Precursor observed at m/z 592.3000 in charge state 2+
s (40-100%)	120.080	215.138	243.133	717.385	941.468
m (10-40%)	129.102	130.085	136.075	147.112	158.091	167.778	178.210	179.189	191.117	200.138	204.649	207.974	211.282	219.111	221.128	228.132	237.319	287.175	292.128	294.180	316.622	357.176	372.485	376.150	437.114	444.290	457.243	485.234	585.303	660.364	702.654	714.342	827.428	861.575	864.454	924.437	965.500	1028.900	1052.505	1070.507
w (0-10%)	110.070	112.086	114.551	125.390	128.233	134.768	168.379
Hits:
- IENLEQYFK (99%)
Modifications: none
Elemental formula: C55H82N12O17
Calculated mass: 1182.5921 Da
Error: -5.6 ppm
Bonds covered: 8 of 8
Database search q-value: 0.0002
From protein: Acetate--CoA ligase (Fjoh_2859, A5FFY2)
Measured neutral mass: 1182.585 Da
Order not shown by the fragments: none
What each peak is: [(120.080, "Imm-F"), (129.102, "y(1)-H2O"), (130.085, "y(1)-NH3"), (136.075, "Imm-Y"), (147.112, "y(1)"), (200.138, "internal NL-CO"), (215.138, "a(2)"), (228.132, "internal NL"), (243.133, "b(2)"), (292.128, "internal QY"), (294.180, "y(2)"), (357.176, "b(3)"), (457.243, "y(3)"), (485.234, "internal NLEQ"), (585.303, "y(4)"), (714.342, "y(5)"), (827.428, "y(6)"), (924.437, "y(7)-NH3"), (941.468, "y(7)"), (1052.505, "y(8)-H2O"), (1070.507, "y(8)")]
Another precursor seems to contribute: FATFGTDIVGR (2+), giving b(2) 219.111, y(4) 444.290, y(6) 660.364, y(7) 717.385, y(8) 864.454, y(9) 965.500

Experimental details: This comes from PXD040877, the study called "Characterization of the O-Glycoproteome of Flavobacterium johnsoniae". The biological source of the sample is Flavobacterium johnsoniae UW101. For digestion, trypsin was used. The measurements were made on Orbitrap Fusion Lumos.